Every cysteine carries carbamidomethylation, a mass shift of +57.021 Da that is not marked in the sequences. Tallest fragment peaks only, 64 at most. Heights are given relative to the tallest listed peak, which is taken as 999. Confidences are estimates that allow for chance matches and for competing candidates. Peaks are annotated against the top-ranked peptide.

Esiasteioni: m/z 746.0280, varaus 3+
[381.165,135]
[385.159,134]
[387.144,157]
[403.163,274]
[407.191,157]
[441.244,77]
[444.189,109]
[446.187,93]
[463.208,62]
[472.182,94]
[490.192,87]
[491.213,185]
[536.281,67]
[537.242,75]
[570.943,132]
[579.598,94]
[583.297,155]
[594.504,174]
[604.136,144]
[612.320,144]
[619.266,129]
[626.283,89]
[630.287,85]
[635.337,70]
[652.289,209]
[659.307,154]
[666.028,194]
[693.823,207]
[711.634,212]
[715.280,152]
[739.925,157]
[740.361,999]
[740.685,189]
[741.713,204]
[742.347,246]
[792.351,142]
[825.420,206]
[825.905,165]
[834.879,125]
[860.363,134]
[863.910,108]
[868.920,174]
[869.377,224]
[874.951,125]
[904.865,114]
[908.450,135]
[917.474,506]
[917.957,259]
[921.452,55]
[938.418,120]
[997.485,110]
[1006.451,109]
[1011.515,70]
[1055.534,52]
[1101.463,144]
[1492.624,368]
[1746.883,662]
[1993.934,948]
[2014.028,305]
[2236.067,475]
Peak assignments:
- p-NH3(3+), 740.361
- y16, 1993.934
- y14, 1746.883
- p, 2236.067
- b3, 403.163
- y13(2+), 825.420
- y15-H2O(2+), 908.450
- b3-H2O, 385.159
- y16(2+), 997.485
- b4-H2O, 472.182
- b4, 490.192
- y10-NH3(2+), 630.287
Top candidate: EICSPYPIEHPYHTHISR
How sure: tentative
Close rivals: -
Neutral mass: 2235.062 Da

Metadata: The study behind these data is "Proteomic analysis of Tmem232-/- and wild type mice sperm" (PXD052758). Species of origin: Mus musculus. Experimental condition: material: sperm from caudal epididymis; time: 8 weeks old; multiplexed genotypes: Tmem232 knockout and wild type. Digestion enzyme: trypsin. MS used: timsTOF Pro. Fragments with a clear isotope pattern were recalculated as singly charged ions.